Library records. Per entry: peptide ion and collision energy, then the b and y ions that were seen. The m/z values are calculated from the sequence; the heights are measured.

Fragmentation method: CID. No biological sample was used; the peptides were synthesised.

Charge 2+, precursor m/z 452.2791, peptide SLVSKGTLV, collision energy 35
201.123 400 b2
231.170 27 y2
258.163 1 b5++
259.171 1 y5++
300.192 138 b3
332.218 7 y3
337.198 18 b7++
352.221 117 y7++
387.224 38 b4
389.239 37 y4
393.740 400 b8++
408.763 14 y8++
515.319 27 b5
517.334 44 y5
572.340 4 b6
604.366 393 y6
673.388 35 b7
703.435 999 y7
786.472 138 b8
816.519 1 y8

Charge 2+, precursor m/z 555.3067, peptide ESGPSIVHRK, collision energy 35
217.082 8 b2
274.103 7 b3
303.214 122 y2
370.232 26 y6++
371.156 23 b4
404.203 35 b8++
418.759 262 y7++
440.273 348 y3
447.269 356 y8++
458.188 14 b5
482.254 853 b9++
490.785 999 y9++
539.341 570 y4
652.425 190 y5
670.341 21 b7
739.457 99 y6
807.400 109 b8
836.510 42 y7
893.532 32 y8
963.501 158 b9

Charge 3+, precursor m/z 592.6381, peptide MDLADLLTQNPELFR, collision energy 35
175.119 29 y1
218.139 3 y3++
247.075 839 b2
322.187 123 y2
331.187 939 y5++
360.159 489 b3
388.208 126 y6++
431.196 184 b4
435.271 248 y3
452.238 50 y7++
502.762 134 y8++
546.223 462 b5
559.304 79 y9++
564.314 727 y4
615.846 76 y10++
659.307 154 b6
661.367 999 y5
673.359 106 y11++
708.878 291 y12++
765.420 262 y13++
772.391 102 b7
775.410 352 y6
822.933 69 y14++
873.439 8 b8
903.468 24 y7
1001.497 17 b9
1004.516 5 y8
1115.540 11 b10
1117.600 10 y9
1212.593 14 b11
1230.684 3 y10
1341.635 10 b12

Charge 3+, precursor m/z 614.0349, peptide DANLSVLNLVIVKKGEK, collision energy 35
187.071 38 b2
231.140 1 y4++
276.155 1 y2
295.187 1 y5++
301.114 158 b3
333.177 8 y3
344.721 4 y6++
401.263 31 y7++
414.198 139 b4
461.272 8 y4
501.230 47 b5
507.340 11 y9++
564.361 88 y10++
589.367 20 y5
600.299 40 b6
620.903 174 y11++
670.437 274 y12++
688.435 12 y6
690.417 8 b13++
713.383 14 b7
713.953 999 y13++
754.464 10 b14++
770.495 611 y14++
782.975 19 b15++
801.519 18 y7
827.517 958 y15++
847.496 30 b16++
863.035 6 y16++
900.588 6 y8
940.510 4 b9
1013.672 4 y9
1039.578 4 b10
1127.715 1 y10
1152.662 1 b11
1240.799 1 y11
1251.731 1 b12
1339.867 1 y12
1426.899 1 y13

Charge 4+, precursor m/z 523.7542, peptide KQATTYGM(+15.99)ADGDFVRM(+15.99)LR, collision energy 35
164.603 1 b3++
175.119 54 y1
197.785 4 y4+++
215.126 36 b4++
218.123 3 y3++
257.161 14 b2
279.830 3 y6+++
288.203 41 y2
296.173 15 y4++
318.173 7 y7+++
328.198 25 b3
337.180 14 y8+++
345.708 16 y5++
347.182 14 b6++
375.522 78 y9+++
375.693 78 b7++
399.201 60 y10+++
419.242 79 y6++
429.246 50 b4
435.238 38 y3
448.213 284 y11+++
449.210 288 b8++
467.220 492 y12+++
476.755 80 y7++
484.729 104 b9++
505.266 350 y8++
530.293 74 b5
542.242 40 b10++
553.259 16 b15+++
555.257 82 y14+++
562.779 579 y9++
588.940 34 y15+++
591.340 50 y4
598.298 999 y10++
602.271 63 b16+++
612.619 85 y16+++
628.267 42 b12++
639.966 29 b17+++
655.305 156 y17+++
671.816 349 y11++
690.408 32 y5
693.357 218 b6
700.326 285 y12++
701.801 44 b13++
750.378 113 b7
751.335 41 b14++
781.858 18 y13++
829.386 5 b15++
832.382 14 y14++
837.476 6 y6
897.413 20 b8
902.903 5 b16++
918.424 15 y16++
952.503 1 y7
959.445 2 b17++
968.451 6 b9
982.454 2 y17++
1009.525 1 y8
1255.526 1 b12

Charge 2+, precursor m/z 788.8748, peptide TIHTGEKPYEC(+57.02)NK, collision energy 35
261.156 30 y2
320.158 2 b6++
352.198 201 b3
384.206 3 b7++
421.186 145 y3
453.246 53 b4
510.267 17 b5
514.264 4 b9++
550.229 69 y4
562.756 14 y9++
578.785 5 b10++
613.280 27 y10++
639.310 197 b6
658.801 39 b11++
681.809 999 y11++
713.292 39 y5
715.822 182 b12++
738.351 53 y12++
767.405 375 b7
810.345 420 y6
864.457 13 b8
938.440 225 y7
1027.521 80 b9
1067.483 53 y8
1124.504 322 y9
1156.563 174 b10
1225.552 329 y10
1316.594 51 b11
1362.611 42 y11
1430.637 15 b12

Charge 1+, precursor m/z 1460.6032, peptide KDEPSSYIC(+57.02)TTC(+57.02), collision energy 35
470.225 8 b4
541.174 108 y4
557.257 37 b5
644.289 73 b6
654.259 56 y5
807.352 318 b7
817.322 43 y6
904.354 53 y7
920.436 961 b8
991.386 19 y8
1080.467 420 b9
1088.439 880 y9
1181.514 520 b10
1217.481 170 y10
1282.562 999 b11
1332.508 63 y11

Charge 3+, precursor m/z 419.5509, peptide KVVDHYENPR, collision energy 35
164.123 1 b3++
175.119 11 y1
193.611 1 y3++
221.637 1 b4++
228.171 7 b2
272.172 50 y2
290.166 51 b5++
327.239 5 b3
339.664 181 y5++
371.698 54 b6++
386.215 142 y3
408.193 824 y6++
436.219 35 b7++
442.266 52 b4
465.707 96 y7++
493.241 17 b8++
515.241 999 y8++
515.257 999 y4
564.775 750 y9++
579.325 105 b5
678.321 192 y5
742.388 1 b6
815.379 3 y6
871.431 1 b7
930.406 11 y7
985.474 1 b8

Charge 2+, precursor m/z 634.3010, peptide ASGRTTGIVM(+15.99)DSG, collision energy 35
216.098 2 b3
278.098 34 y3
316.162 7 b7++
372.199 39 b4
422.238 29 b9++
425.134 296 y4
473.247 77 b5
495.755 160 b10++
524.202 541 y5
526.756 19 y10++
553.269 605 b11++
555.266 114 y11++
574.294 181 b6
596.785 965 b12++
637.286 1 y6
694.308 100 y7
744.400 999 b8
795.355 63 y8
843.468 782 b9
896.403 38 y9
990.504 253 b10
1052.504 6 y10
1105.531 27 b11
1109.526 17 y11

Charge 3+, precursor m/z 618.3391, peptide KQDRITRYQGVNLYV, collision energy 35
257.161 1 b2
281.150 41 y2
321.190 1 b5++
371.714 2 b6++
372.188 4 b3
394.234 3 y3
508.277 6 y4
528.289 4 b4
531.296 9 b8++
556.298 3 y9++
595.325 16 b9++
606.822 30 y10++
641.373 1 b5
663.364 7 y11++
664.366 4 y6
673.370 25 b11++
730.392 151 b12++
741.415 5 y12++
786.934 999 b13++
792.425 3 y7
798.928 6 y13++
862.958 24 y14++
868.466 604 b14++
898.522 1 b7
955.488 1 y8
1061.585 1 b8
1111.589 1 y9